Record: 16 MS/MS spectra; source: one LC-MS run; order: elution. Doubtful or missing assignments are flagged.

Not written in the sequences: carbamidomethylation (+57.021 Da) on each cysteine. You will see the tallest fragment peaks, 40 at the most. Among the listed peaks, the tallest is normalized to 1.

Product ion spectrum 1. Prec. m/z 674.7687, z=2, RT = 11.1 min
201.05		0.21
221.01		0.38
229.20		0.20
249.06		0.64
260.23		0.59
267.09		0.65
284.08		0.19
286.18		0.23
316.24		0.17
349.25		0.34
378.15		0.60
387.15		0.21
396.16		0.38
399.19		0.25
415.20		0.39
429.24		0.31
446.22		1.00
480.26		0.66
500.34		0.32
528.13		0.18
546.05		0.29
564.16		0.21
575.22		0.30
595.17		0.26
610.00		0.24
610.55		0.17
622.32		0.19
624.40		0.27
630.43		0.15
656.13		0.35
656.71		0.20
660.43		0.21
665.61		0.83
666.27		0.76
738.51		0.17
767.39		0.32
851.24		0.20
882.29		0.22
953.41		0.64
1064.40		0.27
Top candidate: EHEADTAN[Deamidated]MSDK
Chance of being right: 98%
Alternative assignments: none found
Order not fixed by the main ion series: S10-K12
Interpreted peaks:
249.06  b2-H2O
267.09  b2
349.25  y3
378.15  b3-H2O
396.16  b3
480.26  y4
564.16  b5-H2O
595.17  y5
610.55  y11++
665.61  prec-H2O++
666.27  y6
767.39  y7
851.24  b8-H2O
882.29  y8
953.41  y9
1064.40  y10-H2O

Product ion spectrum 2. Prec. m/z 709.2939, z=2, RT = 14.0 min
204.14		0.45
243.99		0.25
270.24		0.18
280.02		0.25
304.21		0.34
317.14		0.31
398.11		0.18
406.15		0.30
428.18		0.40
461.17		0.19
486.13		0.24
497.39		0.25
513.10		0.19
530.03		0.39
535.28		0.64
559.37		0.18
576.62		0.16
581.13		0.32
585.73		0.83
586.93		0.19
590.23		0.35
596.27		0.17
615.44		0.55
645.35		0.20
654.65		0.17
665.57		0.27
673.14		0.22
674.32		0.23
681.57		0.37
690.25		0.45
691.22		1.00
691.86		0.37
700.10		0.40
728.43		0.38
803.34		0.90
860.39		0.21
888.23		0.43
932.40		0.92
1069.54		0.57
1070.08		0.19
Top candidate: SCTHELCPEER
Chance of being right: 99%
Alternative assignments: none found
Order not fixed by the main ion series: S1-C2, P8-E9, E10-R11
Interpreted peaks:
304.21  y2
486.13  b4
513.10  y4-NH3
530.03  y4
535.28  y8++
585.73  y9++
673.14  y5-NH3
690.25  y5
700.10  prec-H2O++
728.43  b6
803.34  y6
860.39  a7
888.23  b7
932.40  y7
1069.54  y8

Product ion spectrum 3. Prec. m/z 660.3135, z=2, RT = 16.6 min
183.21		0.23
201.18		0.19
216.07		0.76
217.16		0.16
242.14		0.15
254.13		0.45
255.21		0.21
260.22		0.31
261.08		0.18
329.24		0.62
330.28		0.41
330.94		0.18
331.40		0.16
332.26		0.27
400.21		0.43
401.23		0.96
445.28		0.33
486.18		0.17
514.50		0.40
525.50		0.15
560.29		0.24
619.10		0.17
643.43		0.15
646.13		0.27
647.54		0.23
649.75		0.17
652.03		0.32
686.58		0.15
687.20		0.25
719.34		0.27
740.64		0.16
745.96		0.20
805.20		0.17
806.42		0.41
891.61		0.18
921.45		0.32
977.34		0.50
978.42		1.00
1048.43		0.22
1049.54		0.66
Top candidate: ISAAGNSGN[Deamidated]ESGVR
Chance of being right: 90%
Alternative assignments: none found
Order not fixed by the main ion series: I1-S2, G8-R14
Interpreted peaks:
183.21  b2-H2O
201.18  b2
254.13  b3-H2O
400.21  b5
401.23  y4-NH3
486.18  a6
560.29  y12++
719.34  y7
806.42  y8
977.34  y10
1048.43  y11

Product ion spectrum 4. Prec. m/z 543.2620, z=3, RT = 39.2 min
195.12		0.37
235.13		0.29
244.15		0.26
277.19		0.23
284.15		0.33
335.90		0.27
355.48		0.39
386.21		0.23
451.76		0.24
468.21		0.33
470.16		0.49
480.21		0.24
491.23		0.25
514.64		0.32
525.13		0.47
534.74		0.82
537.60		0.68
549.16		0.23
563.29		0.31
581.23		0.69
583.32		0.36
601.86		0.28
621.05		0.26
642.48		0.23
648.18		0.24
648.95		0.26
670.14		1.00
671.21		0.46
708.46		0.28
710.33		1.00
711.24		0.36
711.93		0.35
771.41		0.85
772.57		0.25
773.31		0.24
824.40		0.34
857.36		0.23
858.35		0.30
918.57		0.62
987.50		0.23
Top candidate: GHN[Deamidated]GTIEFTSLDAHK
Chance of being right: 90%
Alternative assignments: none found
Order not fixed by the main ion series: G1-H2, N3-T5, D12-A13, H14-K15
Interpreted peaks:
195.12  b2
284.15  y2
335.90  y6++
355.48  b7++
386.21  y7++
468.21  b5
470.16  y4
480.21  b9++
537.60  prec-H2O+++
563.29  b6-H2O
581.23  b6
583.32  y5
708.46  y13-H2O++
710.33  b7
711.24  b7 13C
771.41  y7
772.57  y7 13C
857.36  b8
918.57  y8

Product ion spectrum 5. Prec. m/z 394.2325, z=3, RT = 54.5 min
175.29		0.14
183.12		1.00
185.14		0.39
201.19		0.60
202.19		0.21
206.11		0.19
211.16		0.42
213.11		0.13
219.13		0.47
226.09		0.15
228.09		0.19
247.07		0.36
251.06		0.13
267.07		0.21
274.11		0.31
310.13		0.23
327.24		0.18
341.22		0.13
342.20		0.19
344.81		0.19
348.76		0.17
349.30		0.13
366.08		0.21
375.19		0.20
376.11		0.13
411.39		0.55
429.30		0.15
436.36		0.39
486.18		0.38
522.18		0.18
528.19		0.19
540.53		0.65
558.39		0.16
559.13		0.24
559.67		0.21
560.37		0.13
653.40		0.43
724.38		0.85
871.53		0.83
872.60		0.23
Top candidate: PIVFALEHVR
Chance of being right: 99%
Alternative assignments: none found
Order not fixed by the main ion series: P1-I2
Interpreted peaks:
175.29  y1
183.12  a2
206.11  y3++
211.16  b2
274.11  y2
310.13  b3
327.24  y5++
411.39  y3
429.30  a4
436.36  y7++
486.18  y8++
528.19  b5
540.53  y4
653.40  y5
724.38  y6
871.53  y7
872.60  y7 13C

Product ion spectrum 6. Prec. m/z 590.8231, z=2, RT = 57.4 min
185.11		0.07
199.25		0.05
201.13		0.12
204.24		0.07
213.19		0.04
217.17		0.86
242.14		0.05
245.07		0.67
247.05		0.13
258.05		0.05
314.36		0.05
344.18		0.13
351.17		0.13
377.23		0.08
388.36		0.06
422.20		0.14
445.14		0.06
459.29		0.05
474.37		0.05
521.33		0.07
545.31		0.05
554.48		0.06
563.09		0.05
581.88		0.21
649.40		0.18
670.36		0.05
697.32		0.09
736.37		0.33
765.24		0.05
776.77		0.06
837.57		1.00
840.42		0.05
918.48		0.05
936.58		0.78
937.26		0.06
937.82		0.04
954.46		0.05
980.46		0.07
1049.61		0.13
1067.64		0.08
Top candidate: MLVTSGAVAFGK
Chance of being right: 99%
Alternative assignments: none found
Order not fixed by the main ion series: G6-A7, G11-K12
Interpreted peaks:
204.24  y2
217.17  a2
245.07  b2
344.18  b3
351.17  y3
422.20  y4
445.14  b4
521.33  y5
581.88  prec-H2O++
649.40  y7
736.37  y8
837.57  y9
918.48  y10-H2O
936.58  y10
1049.61  y11

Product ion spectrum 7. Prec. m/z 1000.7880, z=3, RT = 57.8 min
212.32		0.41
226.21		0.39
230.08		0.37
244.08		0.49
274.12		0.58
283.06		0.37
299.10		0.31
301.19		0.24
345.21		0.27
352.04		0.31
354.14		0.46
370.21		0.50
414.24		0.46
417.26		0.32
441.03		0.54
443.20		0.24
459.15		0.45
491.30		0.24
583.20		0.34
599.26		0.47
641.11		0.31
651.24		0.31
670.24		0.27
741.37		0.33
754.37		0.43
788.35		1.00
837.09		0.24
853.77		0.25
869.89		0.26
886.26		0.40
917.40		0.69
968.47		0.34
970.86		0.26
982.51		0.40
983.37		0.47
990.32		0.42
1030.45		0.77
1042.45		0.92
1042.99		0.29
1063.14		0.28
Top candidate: ASSAAAASAAASSPAGGGGEAQELLEHCGVCR
Chance of being right: 60%
Alternative assignments: none found
Interpreted peaks:
299.10  b4-H2O
370.21  b5-H2O
459.15  b6 or y7++
491.30  y4
599.26  b8-H2O
651.24  y5
670.24  b9-H2O
741.37  b10-H2O
788.35  y6
886.26  y16++
917.40  y7 or b12
1030.45  y8
1042.45  y20++ or b25++

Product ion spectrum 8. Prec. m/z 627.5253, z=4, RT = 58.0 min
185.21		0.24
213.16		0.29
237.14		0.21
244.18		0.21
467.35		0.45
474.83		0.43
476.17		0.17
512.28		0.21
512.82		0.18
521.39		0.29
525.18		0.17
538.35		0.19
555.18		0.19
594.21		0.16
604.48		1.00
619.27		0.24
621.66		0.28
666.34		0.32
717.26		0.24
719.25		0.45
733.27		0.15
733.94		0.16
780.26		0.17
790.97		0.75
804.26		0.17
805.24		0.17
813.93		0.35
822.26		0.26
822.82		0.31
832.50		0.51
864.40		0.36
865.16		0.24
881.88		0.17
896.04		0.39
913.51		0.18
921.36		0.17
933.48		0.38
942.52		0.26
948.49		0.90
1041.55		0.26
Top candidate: VHN[Deamidated]DAQNFDYDHDAFLGAEEAK
Chance of being right: 90%
Alternative assignments: none found
Order not fixed by the main ion series: V1-H2, N3-D4, Y10-D13, G17-A18, E19-K22
Interpreted peaks:
237.14  b2
467.35  b4
476.17  y4
525.18  b13+++
538.35  b5
604.48  y6
666.34  b6
717.26  y7
733.27  y13++
780.26  b7
790.97  y14++
822.26  b14++
864.40  y8 or y15++
896.04  b15++
921.36  y16++

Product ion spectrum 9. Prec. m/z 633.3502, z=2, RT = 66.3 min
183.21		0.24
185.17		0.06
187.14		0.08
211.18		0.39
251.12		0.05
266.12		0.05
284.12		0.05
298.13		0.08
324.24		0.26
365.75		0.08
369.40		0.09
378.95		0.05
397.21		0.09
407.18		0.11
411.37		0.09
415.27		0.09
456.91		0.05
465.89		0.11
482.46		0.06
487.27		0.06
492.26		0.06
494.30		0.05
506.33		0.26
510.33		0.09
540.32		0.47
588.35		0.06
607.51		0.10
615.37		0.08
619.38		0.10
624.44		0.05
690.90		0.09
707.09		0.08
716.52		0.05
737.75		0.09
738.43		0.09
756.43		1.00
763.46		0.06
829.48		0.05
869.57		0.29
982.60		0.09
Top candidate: VSPLLPATHVTM
Chance of being right: 99%
Alternative assignments: none found
Order not fixed by the main ion series: V1-S2, H9-V10, T11-M12
Interpreted peaks:
187.14  b2
251.12  y2
266.12  b3-H2O
284.12  b3
369.40  a4
378.95  y7++
397.21  b4
482.46  a5
487.27  y4
510.33  b5
540.32  y10++
588.35  y5
607.51  b6
624.44  prec-H2O++
738.43  y7-H2O
756.43  y7
869.57  y8
982.60  y9

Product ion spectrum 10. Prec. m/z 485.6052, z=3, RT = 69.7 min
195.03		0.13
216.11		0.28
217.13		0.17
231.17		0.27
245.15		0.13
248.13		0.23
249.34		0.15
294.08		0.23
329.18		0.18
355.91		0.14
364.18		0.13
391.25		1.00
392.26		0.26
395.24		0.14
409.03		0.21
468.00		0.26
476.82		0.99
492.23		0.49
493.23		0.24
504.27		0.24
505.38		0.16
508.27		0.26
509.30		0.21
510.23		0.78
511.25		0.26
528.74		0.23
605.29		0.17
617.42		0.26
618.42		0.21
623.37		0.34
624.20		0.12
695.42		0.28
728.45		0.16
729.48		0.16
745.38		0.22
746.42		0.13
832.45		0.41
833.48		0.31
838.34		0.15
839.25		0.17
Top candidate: HGVN[Deamidated]TISQIIPFK
Chance of being right: 90%
Alternative assignments: none found
Order not fixed by the main ion series: H1-G2, V3-N4, P11-K13
Interpreted peaks:
195.03  b2
294.08  b3 or y2
355.91  b7++
391.25  y3
392.26  y3 13C
409.03  b4
492.23  b5-H2O
504.27  y4
510.23  b5
511.25  b5 13C
605.29  b6-H2O
617.42  y5
623.37  b6
624.20  b6 13C
745.38  y6
746.42  y6 13C
832.45  y7
838.34  b8

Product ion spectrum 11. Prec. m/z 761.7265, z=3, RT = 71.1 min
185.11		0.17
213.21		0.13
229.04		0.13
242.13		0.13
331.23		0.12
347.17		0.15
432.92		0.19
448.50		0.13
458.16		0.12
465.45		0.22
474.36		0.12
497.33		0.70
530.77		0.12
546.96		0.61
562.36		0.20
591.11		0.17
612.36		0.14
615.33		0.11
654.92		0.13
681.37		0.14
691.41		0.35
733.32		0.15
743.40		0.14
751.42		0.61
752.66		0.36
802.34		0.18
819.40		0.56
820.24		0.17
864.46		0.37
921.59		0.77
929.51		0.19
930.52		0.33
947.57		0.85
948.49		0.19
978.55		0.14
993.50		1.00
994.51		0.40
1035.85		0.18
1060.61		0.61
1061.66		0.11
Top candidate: VGHLSEGAIEVMIQQENTSIK
Chance of being right: 99%
Alternative assignments: none found
Order not fixed by the main ion series: V1-A8, N17-T18, S19-K21
Interpreted peaks:
347.17  y3
432.92  b9++
474.36  y8++
497.33  b10++
530.77  y9++
546.96  b11++
562.36  y5
612.36  b12++
691.41  y6
733.32  b8-H2O or b14++
751.42  b8
802.34  y14++ or y7-NH3
819.40  y7
820.24  y7 13C
864.46  b9
929.51  y8-H2O
947.57  y8
948.49  y8 13C
993.50  b10
994.51  b10 13C
1060.61  y9
1061.66  y9 13C

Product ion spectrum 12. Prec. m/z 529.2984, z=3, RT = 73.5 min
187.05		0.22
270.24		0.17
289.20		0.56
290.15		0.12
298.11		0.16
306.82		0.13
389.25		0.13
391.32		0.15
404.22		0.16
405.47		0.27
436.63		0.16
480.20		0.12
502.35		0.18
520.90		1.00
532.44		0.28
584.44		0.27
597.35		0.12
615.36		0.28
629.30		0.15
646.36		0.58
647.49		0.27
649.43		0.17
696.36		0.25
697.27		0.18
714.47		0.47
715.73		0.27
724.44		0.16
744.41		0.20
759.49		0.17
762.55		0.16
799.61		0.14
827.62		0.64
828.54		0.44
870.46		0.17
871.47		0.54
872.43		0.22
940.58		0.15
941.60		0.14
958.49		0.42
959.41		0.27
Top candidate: LRPLFSLLNQN[Deamidated]NR
Chance of being right: 95%
Alternative assignments: none found
Order not fixed by the main ion series: L1-R2, P3-S6, N12-R13
Interpreted peaks:
270.24  b2
289.20  y2
404.22  y3
405.47  b7-H2O++
436.63  y7++
480.20  y8++ or b4
532.44  y4
629.30  y5-NH3
646.36  y5
647.49  y5 13C
649.43  b11++
714.47  b6
759.49  y6
827.62  b7
828.54  b7 13C
940.58  b8

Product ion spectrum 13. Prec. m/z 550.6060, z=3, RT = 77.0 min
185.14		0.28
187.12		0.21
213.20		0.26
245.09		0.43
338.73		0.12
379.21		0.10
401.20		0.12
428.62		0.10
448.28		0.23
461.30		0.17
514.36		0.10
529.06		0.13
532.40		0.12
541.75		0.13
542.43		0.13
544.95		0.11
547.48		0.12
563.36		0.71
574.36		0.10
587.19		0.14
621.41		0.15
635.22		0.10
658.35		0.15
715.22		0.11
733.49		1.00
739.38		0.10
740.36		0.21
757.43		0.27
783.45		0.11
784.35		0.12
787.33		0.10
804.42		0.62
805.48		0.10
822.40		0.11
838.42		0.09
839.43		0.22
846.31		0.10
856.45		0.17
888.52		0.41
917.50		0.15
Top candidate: SVMDATQIAGLN[Deamidated]CLR
Chance of being right: 99%
Alternative assignments: none found
Order not fixed by the main ion series: S1-V2, M3-I8, C13-R15
Interpreted peaks:
187.12  b2
338.73  y5++
448.28  y3
563.36  y4
733.49  y6
804.42  y7
805.48  y7 13C
846.31  b8
917.50  y8 or b9

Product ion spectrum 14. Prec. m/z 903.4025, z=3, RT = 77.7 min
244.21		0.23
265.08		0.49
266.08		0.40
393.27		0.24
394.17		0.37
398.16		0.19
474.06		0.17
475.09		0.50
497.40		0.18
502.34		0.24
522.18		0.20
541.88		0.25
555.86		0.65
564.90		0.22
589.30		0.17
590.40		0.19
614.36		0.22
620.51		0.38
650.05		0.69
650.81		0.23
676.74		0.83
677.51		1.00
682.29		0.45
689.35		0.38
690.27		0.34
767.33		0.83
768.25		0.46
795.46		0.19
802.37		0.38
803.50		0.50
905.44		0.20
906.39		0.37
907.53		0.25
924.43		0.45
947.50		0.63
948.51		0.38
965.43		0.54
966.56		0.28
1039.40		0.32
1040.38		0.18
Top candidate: HQPQEFPTYVEPTN[Deamidated]DEICEAFR
Chance of being right: 98%
Alternative assignments: none found
Order not fixed by the main ion series: H1-F6, P7-T8, P12-N14, A20-R22
Interpreted peaks:
393.27  y3
398.16  y6++
522.18  y4
564.90  b9++
614.36  b10++
676.74  y11++
682.29  y5
767.33  b6
768.25  b6 13C
795.46  y6
924.43  y7
965.43  b8
966.56  b8 13C
1039.40  y8
1040.38  y8 13C

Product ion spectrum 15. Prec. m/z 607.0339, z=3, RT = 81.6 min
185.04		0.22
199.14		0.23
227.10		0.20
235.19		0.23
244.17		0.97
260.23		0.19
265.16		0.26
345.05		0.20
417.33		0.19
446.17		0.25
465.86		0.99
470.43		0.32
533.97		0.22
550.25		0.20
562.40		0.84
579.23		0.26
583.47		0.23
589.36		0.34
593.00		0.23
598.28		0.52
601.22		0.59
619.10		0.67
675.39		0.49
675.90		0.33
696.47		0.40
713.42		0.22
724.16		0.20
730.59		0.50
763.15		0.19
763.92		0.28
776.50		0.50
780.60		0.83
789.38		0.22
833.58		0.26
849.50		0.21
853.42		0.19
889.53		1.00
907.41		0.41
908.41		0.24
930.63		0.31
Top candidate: VYRDELLPHILPLLK
Chance of being right: 99%
Alternative assignments: none found
Order not fixed by the main ion series: V1-E5, L14-K15
Interpreted peaks:
235.19  a2
260.23  y2
417.33  y7++
465.86  y8++
470.43  y4
562.40  b9++
579.23  y10++
583.47  y5
601.22  prec-H2O+++
619.10  b10++
675.39  b11++
696.47  y6
724.16  b12++
776.50  b6
780.60  b13++
833.58  y7
889.53  b7
930.63  y8

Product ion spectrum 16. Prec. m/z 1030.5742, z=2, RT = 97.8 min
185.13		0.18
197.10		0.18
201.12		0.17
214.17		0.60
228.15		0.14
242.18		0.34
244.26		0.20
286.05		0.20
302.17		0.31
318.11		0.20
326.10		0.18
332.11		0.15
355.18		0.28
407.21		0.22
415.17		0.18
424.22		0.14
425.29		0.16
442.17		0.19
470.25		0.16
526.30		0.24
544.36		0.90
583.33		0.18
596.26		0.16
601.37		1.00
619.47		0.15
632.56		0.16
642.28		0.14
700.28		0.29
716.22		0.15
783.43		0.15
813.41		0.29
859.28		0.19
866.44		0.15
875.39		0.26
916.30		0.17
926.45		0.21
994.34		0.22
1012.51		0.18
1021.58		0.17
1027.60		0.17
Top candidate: QIISFFSPLTILVGPN[Deamidated]GAGK
Chance of being right: 95%
Alternative assignments: none found
Order not fixed by the main ion series: Q1-I2, F5-S7, P8-L9, P15-N16, G17-K20
Interpreted peaks:
214.17  a2
242.18  b2
332.11  y4
355.18  b3
424.22  b4-H2O
425.29  b4-NH3
442.17  b4
526.30  y6-H2O
544.36  y6
583.33  y7-H2O
601.37  y7
619.47  y13++
700.28  y8
813.41  y9
926.45  y10
1021.58  prec-H2O++
1027.60  y11

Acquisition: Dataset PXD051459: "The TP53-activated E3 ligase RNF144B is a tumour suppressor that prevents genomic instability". Organism of origin: Mus musculus. Recorded for this sample: material: oncogene-expressing (E1A, HRas G12V) mouse embryonic fibroblasts; genotype: control shRNA (Renilla); medium: DMEM with 10% FBS. Cleavage enzyme: trypsin. Fragment spectra were generated by HCD and measured on Orbitrap Eclipse. Fragment masses are of low resolution, good to about 0.5 m/z.